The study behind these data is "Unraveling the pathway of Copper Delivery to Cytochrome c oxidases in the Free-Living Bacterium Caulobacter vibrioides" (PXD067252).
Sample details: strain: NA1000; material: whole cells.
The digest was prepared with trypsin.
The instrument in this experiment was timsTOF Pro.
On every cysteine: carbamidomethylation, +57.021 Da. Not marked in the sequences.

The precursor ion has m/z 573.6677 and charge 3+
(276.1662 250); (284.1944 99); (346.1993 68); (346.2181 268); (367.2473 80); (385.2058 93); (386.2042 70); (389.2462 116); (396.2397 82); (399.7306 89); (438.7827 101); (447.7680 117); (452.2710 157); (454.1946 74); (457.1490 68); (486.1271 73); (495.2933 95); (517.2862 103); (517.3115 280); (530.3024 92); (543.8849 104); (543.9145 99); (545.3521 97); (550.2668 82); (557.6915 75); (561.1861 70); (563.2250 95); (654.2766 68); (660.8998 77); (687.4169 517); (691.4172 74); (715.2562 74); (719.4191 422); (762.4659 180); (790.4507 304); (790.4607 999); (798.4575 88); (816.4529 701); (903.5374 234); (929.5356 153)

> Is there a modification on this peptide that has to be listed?
The answer is no.

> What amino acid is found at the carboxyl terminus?
The residue is arginine (R).

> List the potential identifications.
LPRPPSAAIEGLQITR (prob. 99%)

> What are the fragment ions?
790.4607 b8, 816.4529 y7, 687.4169 y6, 719.4191 b7, 517.3115 y4, 276.1662 y2, 903.5374 b9, 762.4659 a8, 452.2710 b9++, 929.5356 y8, 389.2462 y3, 385.2058 internal AAIE, 399.7306 y7-H2O++, 798.4575 y7-H2O, 367.2473 b3

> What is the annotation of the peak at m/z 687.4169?
The peak at m/z 687.4169 is y6: the last 6 residues (GLQITR), charge 1+.

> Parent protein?
MA superfamily peptidase (CCNA_01122, A0A0H3C6I6), residues 274 to 289.

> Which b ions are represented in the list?
b3, b7, b8 and b9.

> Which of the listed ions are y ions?
y2, y3, y4, y6, y7 and y8.